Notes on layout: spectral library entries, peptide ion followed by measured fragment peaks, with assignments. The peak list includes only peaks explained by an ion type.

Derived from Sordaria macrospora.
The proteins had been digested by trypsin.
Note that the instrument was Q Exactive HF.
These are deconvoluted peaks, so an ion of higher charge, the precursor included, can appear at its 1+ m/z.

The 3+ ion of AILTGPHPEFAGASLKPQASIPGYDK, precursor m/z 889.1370
185.129(9) b2+
226.119(9) int(PQ)
262.140(10) y2+
297.156(9) int(PQA)
433.172(15) int(PGYD)
497.273(5) int(PQASI)
561.268(9) y5-H2O+
579.278(91) y5+
690.397(11) b7+
692.366(5) y6+
779.397(8) y7+
850.433(12) y8+
916.487(6) b9+
988.520(6) y19++
1075.543(100) y10+
1134.590(14) b11+
1191.612(7) b12+
1203.641(15) y11+
1262.655(15) b13+
1331.677(13) b14-H2O+
1349.687(23) b14+
1434.775(9) a15+
1444.760(14) b15-H2O+
1462.771(32) b15+
1590.865(10) b16+
2069.119(6) b21-H2O+
2087.135(7) b21+
2267.146(6) y22+
2368.199(11) y23+
2481.284(17) y24+
Assignment confidence: 0.99